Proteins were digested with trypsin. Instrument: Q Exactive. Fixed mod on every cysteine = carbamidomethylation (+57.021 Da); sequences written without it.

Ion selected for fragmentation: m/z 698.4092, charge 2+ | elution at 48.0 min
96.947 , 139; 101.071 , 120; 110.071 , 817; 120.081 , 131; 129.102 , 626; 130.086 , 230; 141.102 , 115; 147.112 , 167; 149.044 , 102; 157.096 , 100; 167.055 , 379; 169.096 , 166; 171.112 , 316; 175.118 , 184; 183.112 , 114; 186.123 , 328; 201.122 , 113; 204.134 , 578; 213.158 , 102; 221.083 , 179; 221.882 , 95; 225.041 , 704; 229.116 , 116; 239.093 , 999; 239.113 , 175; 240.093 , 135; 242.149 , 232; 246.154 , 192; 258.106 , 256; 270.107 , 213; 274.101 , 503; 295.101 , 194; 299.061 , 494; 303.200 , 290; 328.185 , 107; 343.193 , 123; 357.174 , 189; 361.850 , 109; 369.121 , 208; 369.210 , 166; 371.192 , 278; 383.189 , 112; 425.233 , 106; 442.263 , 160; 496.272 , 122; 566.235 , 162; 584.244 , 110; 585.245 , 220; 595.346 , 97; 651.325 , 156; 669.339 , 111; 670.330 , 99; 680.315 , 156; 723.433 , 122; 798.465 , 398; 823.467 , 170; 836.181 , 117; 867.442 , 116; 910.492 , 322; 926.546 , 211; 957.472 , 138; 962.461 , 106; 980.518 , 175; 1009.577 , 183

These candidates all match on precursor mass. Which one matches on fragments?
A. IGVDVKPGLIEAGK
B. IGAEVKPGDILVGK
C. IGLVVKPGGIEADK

B.

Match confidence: 0.99
Peak assignments:
ion	m/z
y1-H2O	129.10
y1-NH3	130.09
y1	147.11
b2	171.11
y2-H2O	186.12
y2	204.13
b3	242.15
y3	303.20
a4	343.19
b4	371.19
y8	798.47
b9	867.44
y9	926.55